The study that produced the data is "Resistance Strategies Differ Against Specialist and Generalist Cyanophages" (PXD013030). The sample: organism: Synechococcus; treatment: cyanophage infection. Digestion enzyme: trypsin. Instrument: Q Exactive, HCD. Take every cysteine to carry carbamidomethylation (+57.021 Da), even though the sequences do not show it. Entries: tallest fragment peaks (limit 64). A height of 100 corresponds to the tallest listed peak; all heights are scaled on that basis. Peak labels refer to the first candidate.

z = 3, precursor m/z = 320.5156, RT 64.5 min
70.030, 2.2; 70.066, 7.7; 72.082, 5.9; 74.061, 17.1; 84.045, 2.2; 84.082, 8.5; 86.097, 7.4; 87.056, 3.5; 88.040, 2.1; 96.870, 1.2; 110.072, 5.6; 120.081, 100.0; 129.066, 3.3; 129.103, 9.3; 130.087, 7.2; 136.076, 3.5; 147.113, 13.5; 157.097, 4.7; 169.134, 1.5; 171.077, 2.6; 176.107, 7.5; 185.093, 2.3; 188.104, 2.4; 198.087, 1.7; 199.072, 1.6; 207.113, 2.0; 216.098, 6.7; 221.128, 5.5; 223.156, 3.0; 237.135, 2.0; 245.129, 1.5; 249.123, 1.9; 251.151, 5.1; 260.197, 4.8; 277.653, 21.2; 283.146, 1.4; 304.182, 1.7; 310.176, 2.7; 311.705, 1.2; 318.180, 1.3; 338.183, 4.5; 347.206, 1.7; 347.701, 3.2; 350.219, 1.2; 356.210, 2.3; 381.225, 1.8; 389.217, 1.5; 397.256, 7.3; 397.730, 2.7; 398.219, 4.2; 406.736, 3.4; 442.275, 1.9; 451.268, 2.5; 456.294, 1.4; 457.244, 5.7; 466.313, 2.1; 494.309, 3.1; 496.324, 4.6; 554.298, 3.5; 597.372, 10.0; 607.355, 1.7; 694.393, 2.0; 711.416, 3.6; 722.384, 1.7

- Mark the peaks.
  y1+ +K at 147.113; y1++ at 74.061; y2+ +I at 260.197; y3+ +H at 397.256; y4+ +V at 496.324; y5+ +T at 597.372; y6+ +N at 711.416; y6++ at 356.210; y7++ +T at 406.736; b2+ +FT at 249.123; y1-H2O+ at 129.103; y1-NH3+ at 130.087; y6-NH3+ at 694.393; y6-H2O++ at 347.206; y6-NH3++ at 347.701; y7-H2O++ at 397.730; a2+ at 221.128; int. TN-CO at 188.104; int. TN-H2O at 198.087; int. TN at 216.098; int. HI-CO at 223.156; int. VH at 237.135; int. HI at 251.151; int. TVH at 338.183; int. VHI at 350.219; int. TVHI at 451.268; immonium V at 72.082; immonium K-NH3 at 84.082; immonium L/I at 86.097; immonium N at 87.056; immonium H at 110.072; immonium F at 120.081

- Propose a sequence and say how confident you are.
    FTNTVHIK (almost certain)

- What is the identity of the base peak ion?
  That's immonium F at m/z 120.081, in other words the immonium ion of phenylalanine.